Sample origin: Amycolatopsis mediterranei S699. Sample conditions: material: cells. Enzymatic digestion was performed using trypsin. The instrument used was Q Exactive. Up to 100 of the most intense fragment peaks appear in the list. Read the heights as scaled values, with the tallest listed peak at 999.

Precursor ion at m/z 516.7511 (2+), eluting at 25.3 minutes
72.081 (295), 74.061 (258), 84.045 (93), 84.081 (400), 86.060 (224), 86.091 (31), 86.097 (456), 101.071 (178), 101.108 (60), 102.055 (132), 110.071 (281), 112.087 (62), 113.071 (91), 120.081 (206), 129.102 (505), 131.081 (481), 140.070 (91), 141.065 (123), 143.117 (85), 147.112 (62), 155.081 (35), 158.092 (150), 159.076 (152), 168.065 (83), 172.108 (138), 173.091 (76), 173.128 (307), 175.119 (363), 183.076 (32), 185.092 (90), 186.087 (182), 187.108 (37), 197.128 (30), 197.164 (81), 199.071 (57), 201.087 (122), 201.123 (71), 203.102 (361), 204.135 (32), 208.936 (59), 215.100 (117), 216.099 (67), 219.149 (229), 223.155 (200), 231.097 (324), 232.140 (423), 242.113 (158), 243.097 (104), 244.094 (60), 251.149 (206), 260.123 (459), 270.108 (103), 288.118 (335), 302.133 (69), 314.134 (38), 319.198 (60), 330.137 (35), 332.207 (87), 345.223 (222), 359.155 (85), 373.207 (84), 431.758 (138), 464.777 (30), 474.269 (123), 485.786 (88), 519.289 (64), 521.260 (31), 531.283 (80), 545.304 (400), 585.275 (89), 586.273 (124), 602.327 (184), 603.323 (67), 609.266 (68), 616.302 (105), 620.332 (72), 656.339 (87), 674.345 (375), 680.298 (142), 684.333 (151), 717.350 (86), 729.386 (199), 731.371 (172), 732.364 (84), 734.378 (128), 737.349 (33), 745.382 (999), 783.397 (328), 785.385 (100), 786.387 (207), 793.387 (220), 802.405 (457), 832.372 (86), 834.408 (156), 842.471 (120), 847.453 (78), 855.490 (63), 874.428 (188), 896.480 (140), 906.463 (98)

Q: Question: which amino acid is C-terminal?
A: Arginine, written R.

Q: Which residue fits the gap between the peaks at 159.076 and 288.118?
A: Taking the difference yields 129.042, in agreement with glutamate (E), residue mass 129.043.

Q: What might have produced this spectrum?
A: [+57.0215]-TEAEAEIGR
Confidence: 0.85
Other possibilities: -

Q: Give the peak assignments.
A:
* 74.061 = immonium T
* 84.045 = immonium E-H2O
* 86.097 = immonium L/I
* 102.055 = immonium E
* 112.087 = immonium R-NH3
* 131.081 = a1
* 158.092 = y1-NH3
* 159.076 = b1
* 175.119 = y1
* 232.140 = y2
* 260.123 = a2
* 270.108 = b2-H2O
* 288.118 = b2
* 345.223 = y3
* 359.155 = b3
* 474.269 = y4
* 545.304 = y5
* 656.339 = y6-H2O
* 674.345 = y6
* 745.382 = y7
* 874.428 = y8